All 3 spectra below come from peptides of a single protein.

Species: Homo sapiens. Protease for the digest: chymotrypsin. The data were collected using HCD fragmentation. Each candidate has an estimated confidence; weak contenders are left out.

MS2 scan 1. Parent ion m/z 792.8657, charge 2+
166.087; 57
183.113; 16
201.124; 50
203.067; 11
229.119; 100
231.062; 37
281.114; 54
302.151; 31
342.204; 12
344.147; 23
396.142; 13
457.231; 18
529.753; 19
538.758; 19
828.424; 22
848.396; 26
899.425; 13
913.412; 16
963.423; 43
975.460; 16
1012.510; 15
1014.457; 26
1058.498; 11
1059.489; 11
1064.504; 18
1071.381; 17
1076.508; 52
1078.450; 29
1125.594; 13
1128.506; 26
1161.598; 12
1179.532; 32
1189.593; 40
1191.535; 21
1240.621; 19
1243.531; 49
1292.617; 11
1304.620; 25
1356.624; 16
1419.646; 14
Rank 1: LDIDNTRM(ox)TLDDF
ID confidence: very strong, 99%
Next best: none in contention
Marked peaks:
b2 229.119
y1 166.087
y2 281.114
b9 1076.508
a2 201.124
y10 1243.531
b10 1189.593
internal-DD 231.062
y10-CH4SO 1179.532
y8 1014.457
y9 1128.506
b11 1304.620
internal-DID 344.147
b7 828.424
b11-CH4SO 1240.621
b9(2+) 538.758
b9-H2O(2+) 529.753
b4 457.231
y9-CH4SO 1064.504
y11 1356.624
y7 913.412
b8 975.460
b9-CH4SO 1012.510
b12 1419.646
b10-CH4SO 1125.594
y3 396.142
b3 342.204
a10 1161.598
b9-NH3 1059.489
b9-H2O 1058.498
y11-CH4SO 1292.617
internal-DD-CO 203.067

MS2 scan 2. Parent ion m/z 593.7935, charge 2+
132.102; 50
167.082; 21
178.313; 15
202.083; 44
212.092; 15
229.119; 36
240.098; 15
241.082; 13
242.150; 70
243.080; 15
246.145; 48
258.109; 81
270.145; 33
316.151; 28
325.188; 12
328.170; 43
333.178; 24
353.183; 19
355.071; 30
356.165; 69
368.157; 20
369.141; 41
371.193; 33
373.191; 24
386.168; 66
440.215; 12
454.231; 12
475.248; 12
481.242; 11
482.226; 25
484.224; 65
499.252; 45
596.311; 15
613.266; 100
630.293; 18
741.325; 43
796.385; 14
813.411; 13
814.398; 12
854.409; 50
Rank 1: (pyro)-QMIQEQISNL
ID confidence: very strong, 99%
Next best: none in contention
Marked peaks:
b5 613.266
internal-QE 258.109
internal-IQ 242.150
b3 356.165
internal-QEQ 386.168
b4 484.224
b7 854.409
y1 132.102
y2 246.145
internal-IQEQ 499.252
internal-SN 202.083
b6 741.325
a3 328.170
y2-NH3 229.119
internal-IQE 371.193
y3-NH3 316.151
y3 333.178
internal-MIQ 373.191
internal-QEQ-H2O 368.157
internal-IQE-H2O 353.183
internal-QE-H2O 240.098
b2 243.080
y7-H2O 813.411
y7-NH3 814.398

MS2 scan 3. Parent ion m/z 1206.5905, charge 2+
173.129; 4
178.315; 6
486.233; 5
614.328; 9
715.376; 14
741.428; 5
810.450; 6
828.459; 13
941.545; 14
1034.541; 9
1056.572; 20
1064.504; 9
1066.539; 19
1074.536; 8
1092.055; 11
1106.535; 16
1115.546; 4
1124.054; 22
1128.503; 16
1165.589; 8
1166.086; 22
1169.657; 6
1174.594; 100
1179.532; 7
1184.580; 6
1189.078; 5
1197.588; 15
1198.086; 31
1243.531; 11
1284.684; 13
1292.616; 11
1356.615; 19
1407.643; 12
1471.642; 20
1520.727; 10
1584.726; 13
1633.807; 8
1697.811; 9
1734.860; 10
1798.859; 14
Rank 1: TVGNNKTLLDIDNTRM(ox)TLDDF
ID confidence: very strong, 99%
Next best: none in contention
Marked peaks:
parent-CH4SO(2+) 1174.594
parent-NH3(2+) 1198.086
b20(2+) 1124.054
b10 1056.572
y12 1471.642
y11 1356.615
b19(2+) 1066.539
y9 1128.503
y19(2+) 1106.535
parent-H2O(2+) 1197.588
b9 941.545
y15 1798.859
b7 715.376
b12 1284.684
b8 828.459
y13 1584.726
y12-CH4SO 1407.643
y10 1243.531
y11-CH4SO 1292.616
y15-CH4SO 1734.860
y13-CH4SO 1520.727
y14 1697.811
b6 614.328
y9-CH4SO 1064.504
y19-CH4SO(2+) 1074.536
y14-CH4SO 1633.807
y10-CH4SO 1179.532
b8-H2O 810.450
b11 1169.657
b5 486.233
b20-NH3(2+) 1115.546
a2 173.129

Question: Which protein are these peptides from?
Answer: Keratin, type I cytoskeletal 9 (KRT9, P35527).

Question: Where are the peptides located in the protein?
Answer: TVGNNKTLLDIDNTRMTLDDF (219-239), LDIDNTRMTLDDF (227-239), QMIQEQISNL (410-419).

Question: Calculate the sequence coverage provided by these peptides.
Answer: The peptides cover 31 of the 623 residues, i.e. 5%.